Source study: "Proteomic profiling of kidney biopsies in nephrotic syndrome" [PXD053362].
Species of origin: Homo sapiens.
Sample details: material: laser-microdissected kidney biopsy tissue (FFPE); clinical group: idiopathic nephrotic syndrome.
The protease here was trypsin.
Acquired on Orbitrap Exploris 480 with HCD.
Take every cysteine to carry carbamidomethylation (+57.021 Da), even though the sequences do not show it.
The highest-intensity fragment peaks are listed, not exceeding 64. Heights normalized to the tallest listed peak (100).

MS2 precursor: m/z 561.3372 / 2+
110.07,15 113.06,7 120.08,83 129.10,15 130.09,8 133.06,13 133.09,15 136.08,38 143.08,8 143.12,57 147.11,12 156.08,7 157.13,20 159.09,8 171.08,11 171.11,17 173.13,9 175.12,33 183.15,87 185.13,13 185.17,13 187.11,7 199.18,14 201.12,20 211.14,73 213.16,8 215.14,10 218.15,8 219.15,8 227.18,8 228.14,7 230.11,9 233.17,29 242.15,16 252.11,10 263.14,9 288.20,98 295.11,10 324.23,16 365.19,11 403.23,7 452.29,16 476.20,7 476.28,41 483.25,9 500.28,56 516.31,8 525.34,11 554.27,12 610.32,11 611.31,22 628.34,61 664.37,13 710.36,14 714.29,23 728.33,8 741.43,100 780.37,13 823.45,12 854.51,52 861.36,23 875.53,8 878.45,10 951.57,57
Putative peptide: AVPLIQPDLR
Confidence: firm
Modifications: none
Backbone bonds with an ion: 8 of 9
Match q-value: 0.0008
Termini: one end was not made by the enzyme
Fragment assignments: 175.12 (y1), 288.20 (y2), 403.23 (y3), 500.28 (y4), 628.34 (y5), 741.43 (y6), 854.51 (y7), 951.57 (y8), 476.28 (y8 2+), 171.11 (b2), 483.25 (y4-NH3), 610.32 (y5-H2O), 143.12 (a2), 183.15 (internal-PL-CO), 199.18 (internal-LI-CO), 211.14 (internal-PL), 227.18 (internal-LI), 242.15 (internal-IQ), 324.23 (internal-PLI), 452.29 (internal-PLIQ), 664.37 (internal-PLIQPD)